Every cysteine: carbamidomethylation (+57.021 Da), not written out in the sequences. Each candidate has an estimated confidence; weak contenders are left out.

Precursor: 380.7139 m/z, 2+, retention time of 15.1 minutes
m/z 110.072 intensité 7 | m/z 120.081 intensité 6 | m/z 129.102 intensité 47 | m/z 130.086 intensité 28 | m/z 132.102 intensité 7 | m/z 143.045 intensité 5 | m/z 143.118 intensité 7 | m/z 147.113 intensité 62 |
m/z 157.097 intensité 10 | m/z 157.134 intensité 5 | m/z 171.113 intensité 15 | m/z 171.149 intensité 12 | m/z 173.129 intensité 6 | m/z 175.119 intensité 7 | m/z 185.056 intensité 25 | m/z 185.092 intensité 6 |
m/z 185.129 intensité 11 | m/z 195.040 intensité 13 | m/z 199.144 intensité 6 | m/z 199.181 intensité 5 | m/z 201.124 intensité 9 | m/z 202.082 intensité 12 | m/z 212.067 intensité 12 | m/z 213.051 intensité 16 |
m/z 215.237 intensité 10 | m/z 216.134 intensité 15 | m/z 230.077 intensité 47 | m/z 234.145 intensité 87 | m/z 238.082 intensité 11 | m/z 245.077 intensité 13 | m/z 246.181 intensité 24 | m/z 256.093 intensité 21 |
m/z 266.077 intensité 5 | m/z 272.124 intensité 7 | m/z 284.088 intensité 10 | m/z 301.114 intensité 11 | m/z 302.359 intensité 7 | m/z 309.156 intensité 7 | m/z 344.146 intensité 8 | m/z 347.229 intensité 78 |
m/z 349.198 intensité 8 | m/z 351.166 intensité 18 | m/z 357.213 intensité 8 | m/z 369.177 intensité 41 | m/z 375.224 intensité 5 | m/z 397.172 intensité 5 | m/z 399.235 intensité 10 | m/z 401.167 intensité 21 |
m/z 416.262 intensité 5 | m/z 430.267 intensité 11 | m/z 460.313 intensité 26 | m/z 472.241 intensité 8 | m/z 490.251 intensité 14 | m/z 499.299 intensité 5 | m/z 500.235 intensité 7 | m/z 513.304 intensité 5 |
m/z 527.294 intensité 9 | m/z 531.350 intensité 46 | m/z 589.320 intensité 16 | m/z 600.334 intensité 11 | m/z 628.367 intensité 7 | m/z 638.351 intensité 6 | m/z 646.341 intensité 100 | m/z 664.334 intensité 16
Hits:
1. DNALLSK (very strong)
Modifications: none
Calculated monoisotopic mass: 759.4127 Da
Error: +0.8 ppm
Matched intensity: 49%
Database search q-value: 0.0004
Neutral mass: 759.413 Da
Order taken from the database: D1-N2
Annotation: y2 at 234.15 | y3 at 347.23 | y1 at 147.11 | y1-H2O at 129.10 | b2 at 230.08 | y5 at 531.35 | y1-NH3 at 130.09 | y4 at 460.31 | b2-NH3 at 213.05 | y2-H2O at 216.13 | b2-H2O at 212.07 | a2 at 202.08 | b3 at 301.11 | internal AL at 185.13 | b3-NH3 at 284.09 | internal LS at 201.12 | y6-NH3 at 628.37 | internal LS-CO at 173.13 | b4-NH3 at 397.17 | internal AL-CO at 157.13

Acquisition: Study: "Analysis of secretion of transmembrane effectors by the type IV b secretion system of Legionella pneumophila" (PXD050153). Organism of origin: Legionella pneumophila. Sucrose gradient membrane fractionation into 12 fractions, optional 8 M urea extraction, SDS-PAGE, in-gel trypsin/chymotrypsin digestion; Easy-nLC 1200 reversed phase 57 or 87 min gradient, Q Exactive HF data-dependent HCD. Cleavage enzyme: trypsin. Peptides were fragmented with HCD.